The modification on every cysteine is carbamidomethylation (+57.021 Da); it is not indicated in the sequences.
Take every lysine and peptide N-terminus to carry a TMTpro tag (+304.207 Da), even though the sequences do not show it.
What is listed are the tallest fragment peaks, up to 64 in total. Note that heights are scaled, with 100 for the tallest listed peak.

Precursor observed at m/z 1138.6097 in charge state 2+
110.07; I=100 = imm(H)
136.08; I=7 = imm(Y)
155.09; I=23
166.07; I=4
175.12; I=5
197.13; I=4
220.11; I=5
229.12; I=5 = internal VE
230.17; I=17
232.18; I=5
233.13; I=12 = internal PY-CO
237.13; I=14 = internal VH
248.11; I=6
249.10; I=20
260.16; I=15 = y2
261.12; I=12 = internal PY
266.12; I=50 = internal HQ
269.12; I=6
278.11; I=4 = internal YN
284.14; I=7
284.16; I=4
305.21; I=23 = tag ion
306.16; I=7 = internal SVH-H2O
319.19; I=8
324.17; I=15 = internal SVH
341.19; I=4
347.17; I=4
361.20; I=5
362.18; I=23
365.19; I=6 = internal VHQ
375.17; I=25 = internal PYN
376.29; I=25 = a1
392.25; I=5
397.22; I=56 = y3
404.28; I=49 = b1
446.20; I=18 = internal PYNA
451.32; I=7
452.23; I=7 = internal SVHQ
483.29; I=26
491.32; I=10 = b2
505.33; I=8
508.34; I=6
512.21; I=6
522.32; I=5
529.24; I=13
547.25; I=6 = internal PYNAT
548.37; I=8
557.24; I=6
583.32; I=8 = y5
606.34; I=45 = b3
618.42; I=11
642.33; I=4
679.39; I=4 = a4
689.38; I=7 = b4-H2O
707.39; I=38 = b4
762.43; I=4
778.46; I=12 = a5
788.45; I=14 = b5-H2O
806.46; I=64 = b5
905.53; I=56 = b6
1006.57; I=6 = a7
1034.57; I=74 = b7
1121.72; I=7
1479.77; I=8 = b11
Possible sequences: {"VSDTVVEPYNATLSVHQL": "99%"}
Modified residues: only the fixed ones; Molecular formula: C95[13C]7H163N23[15N]2O33; Mass error: +1.2 ppm; Matched intensity: 75%; Bond coverage: 11 of 17; Termini: one end was not made by the enzyme; Order not fixed by the main ion series: P8-A11, T12-L13, S14-V15, Q17-L18

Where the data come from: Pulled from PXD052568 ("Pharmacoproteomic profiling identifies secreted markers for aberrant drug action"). The biological source of the sample is Homo sapiens. Sample conditions: strain: HepaRG. Enzyme: trypsin.